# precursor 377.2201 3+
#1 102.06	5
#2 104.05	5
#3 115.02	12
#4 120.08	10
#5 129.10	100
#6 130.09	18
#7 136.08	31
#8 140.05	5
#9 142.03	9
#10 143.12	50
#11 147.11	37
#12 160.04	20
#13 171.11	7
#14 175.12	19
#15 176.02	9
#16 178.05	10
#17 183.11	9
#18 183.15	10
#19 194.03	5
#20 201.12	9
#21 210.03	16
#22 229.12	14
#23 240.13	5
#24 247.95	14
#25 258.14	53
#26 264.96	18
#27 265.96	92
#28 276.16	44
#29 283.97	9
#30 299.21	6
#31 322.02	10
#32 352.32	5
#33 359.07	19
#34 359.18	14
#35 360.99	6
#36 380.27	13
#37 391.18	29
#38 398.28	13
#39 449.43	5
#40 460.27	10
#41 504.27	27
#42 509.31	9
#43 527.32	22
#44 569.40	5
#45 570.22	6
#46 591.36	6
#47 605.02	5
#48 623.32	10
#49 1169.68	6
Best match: GLKVEVLDEK
Est. probability: 0.99
Mods: none; Cleavages seen: 8 of 9; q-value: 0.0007; Order not fixed by the main ion series: G1-L2
Matched peaks:
#1 102.06	5 <immonium E>
#2 104.05	5 <?>
#3 115.02	12 <?>
#4 120.08	10 <?>
#5 129.10	100 <y1-H2O>
#6 130.09	18 <y1-NH3>
#7 136.08	31 <?>
#8 140.05	5 <?>
#9 142.03	9 <?>
#10 143.12	50 <a2>
#11 147.11	37 <y1>
#12 160.04	20 <?>
#13 171.11	7 <b2>
#14 175.12	19 <?>
#15 176.02	9 <?>
#16 178.05	10 <?>
#17 183.11	9 <?>
#18 183.15	10 <?>
#19 194.03	5 <?>
#20 201.12	9 <?>
#21 210.03	16 <?>
#22 229.12	14 <?>
#23 240.13	5 <?>
#24 247.95	14 <?>
#25 258.14	53 <y2-H2O>
#26 264.96	18 <?>
#27 265.96	92 <?>
#28 276.16	44 <y2>
#29 283.97	9 <?>
#30 299.21	6 <b3>
#31 322.02	10 <?>
#32 352.32	5 <?>
#33 359.07	19 <?>
#34 359.18	14 <?>
#35 360.99	6 <?>
#36 380.27	13 <b4-H2O>
#37 391.18	29 <y3>
#38 398.28	13 <b4>
#39 449.43	5 <?>
#40 460.27	10 <?>
#41 504.27	27 <y4>
#42 509.31	9 <b5-H2O>
#43 527.32	22 <b5>
#44 569.40	5 <?>
#45 570.22	6 <?>
#46 591.36	6 <?>
#47 605.02	5 <?>
#48 623.32	10 <?>
#49 1169.68	6 <?>

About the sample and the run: Digestion protease: trypsin. Note that the instrument was Orbitrap Fusion. Peaks come from MaxQuant's processed lists, in which most multiply charged fragments are given as 1+.